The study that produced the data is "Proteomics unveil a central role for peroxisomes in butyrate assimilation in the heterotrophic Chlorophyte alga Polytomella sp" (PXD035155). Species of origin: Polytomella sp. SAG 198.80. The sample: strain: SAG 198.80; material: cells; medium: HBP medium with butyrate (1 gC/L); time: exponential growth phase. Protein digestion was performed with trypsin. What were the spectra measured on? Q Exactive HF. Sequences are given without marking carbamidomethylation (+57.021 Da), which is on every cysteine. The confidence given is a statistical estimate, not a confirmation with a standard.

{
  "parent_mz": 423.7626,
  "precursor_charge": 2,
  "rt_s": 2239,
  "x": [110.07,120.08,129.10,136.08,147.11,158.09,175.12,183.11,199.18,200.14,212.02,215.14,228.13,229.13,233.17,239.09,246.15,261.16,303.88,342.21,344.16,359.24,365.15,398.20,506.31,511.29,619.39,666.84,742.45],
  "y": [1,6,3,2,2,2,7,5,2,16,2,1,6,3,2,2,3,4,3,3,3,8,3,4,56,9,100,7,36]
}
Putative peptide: NLLFLAR
Est. probability: 0.99
Alternatives: none in contention
PTMs: none
Error: -2.0 ppm
Explained intensity: 73%
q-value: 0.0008
Stretches of unproven order: N1-L2
Peaks accounted for: y1 = 175.12, y2 = 246.15, y3 = 359.24, y4 = 506.31, y5 = 619.39, b2 = 228.13, y1-NH3 = 158.09, y2-NH3 = 229.13, y3-NH3 = 342.21, a2 = 200.14, int(LF-CO) = 233.17, int(LF) = 261.16, imm F = 120.08